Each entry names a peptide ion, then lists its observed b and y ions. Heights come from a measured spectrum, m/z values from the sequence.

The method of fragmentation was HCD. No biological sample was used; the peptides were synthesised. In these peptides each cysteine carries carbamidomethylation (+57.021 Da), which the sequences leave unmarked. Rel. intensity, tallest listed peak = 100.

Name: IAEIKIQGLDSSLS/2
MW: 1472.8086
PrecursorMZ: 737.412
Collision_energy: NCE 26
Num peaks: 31
106.050 3 y1
185.128 97 b2
219.134 80 y2
306.166 13 y3
314.171 100 b3
393.198 17 y4
427.255 53 b4
427.261 53 b8++
483.803 14 b9++
508.225 27 y5
541.316 79 b10++
584.832 48 b11++
621.309 8 y6
628.348 56 b12++
645.351 11 y12++
668.434 49 b6
678.330 40 y7
680.870 7 y13++
684.890 16 b13++
796.493 96 b7
806.389 20 y8
853.514 18 b8
919.473 14 y9
966.598 61 b9
1047.568 35 y10
1081.625 30 b10
1160.652 21 y11
1168.657 21 b11
1255.689 60 b12
1289.695 26 y12
1360.732 9 y13

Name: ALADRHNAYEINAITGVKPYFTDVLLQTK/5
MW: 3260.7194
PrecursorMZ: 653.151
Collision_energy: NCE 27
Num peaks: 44
147.113 7 y1
185.128 8 b2
245.155 1 y4++
248.160 12 y2
301.697 7 y5++
351.231 4 y6++
371.193 1 b4
376.219 11 y3
389.701 3 b7++
418.879 1 b11+++
425.220 8 b8++
456.893 7 b12+++
459.269 3 y8++
480.572 6 b13+++
489.303 50 y4
506.752 7 b9++
518.267 2 b14+++
551.950 9 b15+++
571.273 51 b10++
602.387 57 y5
614.335 4 y10++
627.815 32 b11++
662.861 3 y11++
664.353 3 b6
684.836 69 b12++
701.456 17 y6
720.355 100 b13++
726.909 5 y12++
733.383 5 b20+++
776.443 4 y13++
776.897 16 b14++
778.395 5 b7
782.406 6 b21+++
804.953 12 y14++
805.105 3 y21+++
816.483 16 y7
827.421 7 b15++
849.433 10 b8
854.431 13 b23+++
855.477 58 y15++
905.466 5 b17++
912.019 4 y16++
917.530 7 y8
1324.715 9 y11

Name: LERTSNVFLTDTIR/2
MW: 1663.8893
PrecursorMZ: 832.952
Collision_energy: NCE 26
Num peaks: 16
175.119 27 y1
288.203 3 y2
389.251 100 y3
399.235 15 b3
504.278 4 y4
605.325 3 y5
711.889 63 y12++
718.409 5 y6
800.426 16 b7
865.478 18 y7
947.495 5 b8
1161.626 4 b10
1165.621 5 y10
1266.669 15 y11
1276.653 64 b11
1490.785 13 b13

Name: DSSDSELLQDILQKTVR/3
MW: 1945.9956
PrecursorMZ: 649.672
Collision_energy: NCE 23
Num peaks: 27
175.119 1 y1
203.066 27 b2
290.098 3 b3
316.198 1 y5++
372.740 2 y6++
375.235 1 y3
405.125 7 b4
429.282 3 y7++
486.795 6 y8++
492.157 4 b5
503.330 1 y4
550.825 17 y9++
607.367 33 y10++
621.200 3 b6
631.389 1 y5
663.909 37 y11++
728.430 26 y12++
734.284 4 b7
744.473 1 y6
771.946 49 y13++
829.460 46 y14++
847.368 1 b8
872.976 100 y15++
916.492 3 y16++
972.584 1 y8
1100.642 1 y9
1213.726 1 y10

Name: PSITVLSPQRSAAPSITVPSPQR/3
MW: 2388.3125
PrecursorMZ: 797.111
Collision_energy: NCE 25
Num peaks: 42
175.119 3 y1
185.092 30 b2
292.661 6 y5++
298.176 23 b3
342.195 1 y6++
399.224 28 b4
400.230 8 y3
449.261 3 y8++
487.262 2 y4
498.292 29 b5
540.314 3 b10++
541.304 36 y10++
576.822 7 y11++
583.830 5 b11++
584.315 100 y5
611.376 15 b6
619.349 9 b12++
654.867 28 b13++
655.857 6 y13++
683.383 12 y6
698.408 9 b7
703.394 2 b14++
733.907 2 y14++
746.910 8 b15++
784.431 33 y7
803.452 8 b16++
846.463 51 y16++
853.975 10 b17++
889.979 67 y17++
897.515 8 y8
903.510 7 b18++
946.521 89 y18++
984.547 5 y9
996.055 26 y19++
1046.579 43 y20++
1081.600 29 y10
1103.121 14 y21++
1146.637 13 y22++
1152.637 5 y11
1237.690 5 b12
1308.727 24 b13
1310.706 4 y13

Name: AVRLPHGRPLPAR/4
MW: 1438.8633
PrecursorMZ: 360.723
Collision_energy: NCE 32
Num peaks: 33
164.111 8 b3++
171.113 5 b2
172.108 9 y3++
175.119 48 y1
220.653 3 b4++
246.156 10 y2
269.179 4 b5++
277.176 6 y5++
296.516 4 b8+++
301.847 7 y8+++
327.214 73 b3
328.867 5 b9+++
334.198 7 y9+++
337.708 7 b6++
343.209 58 y3
355.227 3 y6++
366.219 3 b7++
366.561 5 b10+++
383.738 99 y7++
398.912 2 b11+++
423.927 36 y11+++
440.298 51 b4
452.267 100 y8++
456.293 5 y4
456.949 65 y12+++
500.794 44 y9++
537.351 7 b5
549.338 9 b10++
553.346 58 y5
557.336 14 y10++
597.865 3 b11++
674.410 2 b6
731.431 2 b7

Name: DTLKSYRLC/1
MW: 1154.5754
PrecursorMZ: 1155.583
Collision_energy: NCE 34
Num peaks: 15
179.048 3 y1
217.082 7 b2
292.133 6 y2
330.166 5 b3
448.234 8 y3
458.261 6 b4
545.293 16 b5
611.297 10 y4
698.329 9 y5
708.356 5 b6
826.424 7 y6
864.457 47 b7
939.508 5 y7
977.541 23 b8
1040.556 100 y8

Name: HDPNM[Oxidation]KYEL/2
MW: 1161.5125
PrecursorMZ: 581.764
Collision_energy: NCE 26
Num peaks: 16
132.102 3 y1
253.093 100 b2
261.145 5 y2
370.163 3 b6++
424.208 5 y3
451.695 22 b7++
464.189 3 b4
513.234 3 y8++
516.216 52 b8++
552.303 3 y4
611.224 9 b5
699.338 3 y5
739.319 18 b6
902.383 4 b7
910.434 72 y7
1025.461 14 y8